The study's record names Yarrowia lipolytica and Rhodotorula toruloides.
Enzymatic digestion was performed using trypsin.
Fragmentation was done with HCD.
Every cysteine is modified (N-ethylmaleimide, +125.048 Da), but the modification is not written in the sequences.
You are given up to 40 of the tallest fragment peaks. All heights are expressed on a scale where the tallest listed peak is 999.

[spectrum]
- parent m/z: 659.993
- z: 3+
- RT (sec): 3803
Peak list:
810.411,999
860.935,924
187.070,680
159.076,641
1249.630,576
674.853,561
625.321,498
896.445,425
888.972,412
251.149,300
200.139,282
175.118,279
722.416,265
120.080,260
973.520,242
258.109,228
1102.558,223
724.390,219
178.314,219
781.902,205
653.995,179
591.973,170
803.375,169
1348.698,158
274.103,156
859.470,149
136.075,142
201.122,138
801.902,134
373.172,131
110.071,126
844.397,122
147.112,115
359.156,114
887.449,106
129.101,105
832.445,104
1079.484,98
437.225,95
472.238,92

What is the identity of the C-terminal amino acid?
Arginine (R).

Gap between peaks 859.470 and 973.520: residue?
With a residue mass of 114.043, asparagine (N) matches the gap of 114.050.

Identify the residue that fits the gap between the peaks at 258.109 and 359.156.
That is a gap of 101.047, so it matches threonine (T) (residue mass 101.048).

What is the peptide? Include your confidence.
- DAATGDVVFENHSTVFIR | 0.99

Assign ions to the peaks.
175.118 = y1, 722.416 = y6, 859.470 = y7, 973.520 = y8, 1102.558 = y9, 1249.630 = y10, 625.321 = y10++, 1348.698 = y11, 674.853 = y11++, 724.390 = y12++, 781.902 = y13++, 810.411 = y14++, 860.935 = y15++, 896.445 = y16++, 187.070 = b2, 258.109 = b3, 359.156 = b4, 801.902 = y14-NH3++, 887.449 = y16-H2O++, 159.076 = a2, 653.995 = parent-H2O+++, 201.122 = internal TV, 274.103 = internal TGD, 373.172 = internal TGDV, 110.071 = imm H, 120.080 = imm F